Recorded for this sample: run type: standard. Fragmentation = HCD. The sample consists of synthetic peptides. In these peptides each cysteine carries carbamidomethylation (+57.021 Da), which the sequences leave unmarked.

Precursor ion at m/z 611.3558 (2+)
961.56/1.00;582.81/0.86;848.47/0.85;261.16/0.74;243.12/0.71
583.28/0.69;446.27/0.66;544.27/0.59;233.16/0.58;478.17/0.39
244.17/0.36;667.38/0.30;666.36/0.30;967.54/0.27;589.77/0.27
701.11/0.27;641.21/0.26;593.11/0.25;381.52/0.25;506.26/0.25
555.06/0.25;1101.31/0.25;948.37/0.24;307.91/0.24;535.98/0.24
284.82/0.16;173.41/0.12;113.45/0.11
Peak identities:
y2: 244.17
y7: 848.47
y8: 961.56
b2: 261.16
a2: 233.16
Sequence: IFISFAWLPK [strong, 90%]
Mods: none | Formula: C64H92N12O12 | Error: +1.0 ppm | Bond coverage: 3 of 9 | Neutral mass: 1220.697 Da | Order not fixed by the main ion series: I1-F2, S4-L8, P9-K10